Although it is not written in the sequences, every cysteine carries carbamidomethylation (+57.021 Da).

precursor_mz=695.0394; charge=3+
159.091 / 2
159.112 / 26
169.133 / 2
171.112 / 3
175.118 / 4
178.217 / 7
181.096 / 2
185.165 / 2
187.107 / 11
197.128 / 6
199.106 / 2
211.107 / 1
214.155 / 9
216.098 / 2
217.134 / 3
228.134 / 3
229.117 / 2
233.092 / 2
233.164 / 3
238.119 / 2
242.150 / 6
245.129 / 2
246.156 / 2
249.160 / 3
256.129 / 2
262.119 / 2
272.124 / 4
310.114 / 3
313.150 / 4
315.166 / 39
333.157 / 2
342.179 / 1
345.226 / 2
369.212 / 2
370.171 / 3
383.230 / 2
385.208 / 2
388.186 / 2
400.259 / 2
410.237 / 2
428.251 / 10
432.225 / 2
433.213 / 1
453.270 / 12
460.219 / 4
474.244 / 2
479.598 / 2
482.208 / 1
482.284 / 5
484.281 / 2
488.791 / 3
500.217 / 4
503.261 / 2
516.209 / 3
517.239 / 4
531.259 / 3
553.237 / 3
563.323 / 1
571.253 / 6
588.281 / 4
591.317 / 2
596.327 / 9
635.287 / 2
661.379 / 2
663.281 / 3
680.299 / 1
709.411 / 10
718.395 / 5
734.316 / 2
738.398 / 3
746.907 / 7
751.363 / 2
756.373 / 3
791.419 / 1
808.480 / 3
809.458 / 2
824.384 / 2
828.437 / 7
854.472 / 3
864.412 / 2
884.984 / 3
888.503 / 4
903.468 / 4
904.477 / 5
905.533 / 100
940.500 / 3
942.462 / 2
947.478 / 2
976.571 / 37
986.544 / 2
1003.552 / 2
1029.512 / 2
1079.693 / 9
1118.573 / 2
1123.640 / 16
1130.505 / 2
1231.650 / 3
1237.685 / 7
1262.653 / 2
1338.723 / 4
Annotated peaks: y1 = 175.118, y2 = 246.156, y3 = 345.226, y4 = 482.284, y5 = 596.327, y6 = 709.411, y7 = 808.480, y8 = 905.533, y8++ = 453.270, y9 = 976.571, y9++ = 488.791, y10 = 1123.640, y11 = 1237.685, y12 = 1338.723, y13++ = 718.395, y14++ = 746.907, y15++ = 828.437, y16++ = 884.984, b2 = 187.107, b3 = 315.166, b4 = 428.251, b5 = 591.317, y8-NH3 = 888.503, y14-NH3++ = 738.398, y17-NH3++ = 940.500, b4-H2O = 410.237, b9-H2O = 942.462, a2 = 159.112, a4 = 400.259, a5 = 563.323, internal PV-CO = 169.133, internal VA = 171.112, internal PV = 197.128, internal QL-CO = 214.155, internal TN = 216.098, internal VQ = 228.134, internal GPT-H2O = 238.119, internal QL = 242.150, internal GPT = 256.129, internal NF = 262.119, internal PTN = 313.150, internal NFA = 333.157, internal GPTN = 370.171, internal PTNF = 460.219, internal PTNFA = 531.259
Peptide matches:
1. SVQLYGPTNFAPVINHVAR (confidence 99%)
Modified residues: none
Elemental formula: C95H147N27O26
Precursor mass error: -2.2 ppm
Bonds covered: 17 of 18
Source protein: Copine-8 (CPNE8, Q86YQ8)
Position in protein: 406-424
Organism: Homo sapiens

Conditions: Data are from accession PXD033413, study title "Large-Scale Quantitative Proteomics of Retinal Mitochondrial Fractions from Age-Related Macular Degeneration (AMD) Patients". The sample material stems from Homo sapiens. Sample conditions: material: retinal pigment epithelium, organelle-enriched fraction; clinical group: early AMD (Minnesota Grading System stage 2). Proteins were subjected to digestion with trypsin. The spectra were recorded on Orbitrap Fusion Lumos.